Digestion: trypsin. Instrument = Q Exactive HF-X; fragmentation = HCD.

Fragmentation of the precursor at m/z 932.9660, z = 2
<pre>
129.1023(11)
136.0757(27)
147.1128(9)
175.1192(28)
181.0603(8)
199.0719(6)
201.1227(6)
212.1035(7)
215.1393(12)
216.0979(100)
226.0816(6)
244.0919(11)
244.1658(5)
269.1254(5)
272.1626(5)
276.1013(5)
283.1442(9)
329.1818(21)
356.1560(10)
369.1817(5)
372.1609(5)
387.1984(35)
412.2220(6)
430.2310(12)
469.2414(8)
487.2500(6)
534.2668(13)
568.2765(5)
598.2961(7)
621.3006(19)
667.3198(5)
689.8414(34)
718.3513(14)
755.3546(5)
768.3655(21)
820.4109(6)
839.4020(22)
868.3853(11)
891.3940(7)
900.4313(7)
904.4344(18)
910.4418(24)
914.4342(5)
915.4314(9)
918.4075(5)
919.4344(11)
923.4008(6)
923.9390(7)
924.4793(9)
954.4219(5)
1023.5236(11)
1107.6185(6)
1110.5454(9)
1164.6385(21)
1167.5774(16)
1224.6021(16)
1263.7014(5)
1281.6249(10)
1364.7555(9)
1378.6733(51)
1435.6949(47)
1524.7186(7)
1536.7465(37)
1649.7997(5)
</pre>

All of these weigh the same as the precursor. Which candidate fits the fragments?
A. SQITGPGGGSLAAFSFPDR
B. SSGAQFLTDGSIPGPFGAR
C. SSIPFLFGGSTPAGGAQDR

Candidate A.

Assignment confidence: 0.99
Peak labels: 175.1192 y1, 387.1984 y3, 534.2668 y4, 621.3006 y5, 768.3655 y6, 839.4020 y7, 910.4418 y8, 1023.5236 y9, 1110.5454 y10, 1167.5774 y11, 1224.6021 y12, 1281.6249 y13, 1378.6733 y14, 689.8414 y14^2, 1435.6949 y15, 718.3513 y15^2, 1536.7465 y16, 216.0979 b2, 329.1818 b3, 430.2310 b4, 487.2500 b5, 199.0719 b2-NH3, 412.2220 b4-H2O, 469.2414 b5-H2O, 201.1227 internal-SL, 212.1035 internal-GPG, 215.1393 internal-IT, 269.1254 internal-GPGG, 272.1626 internal-ITG, 356.1560 internal-PGGGS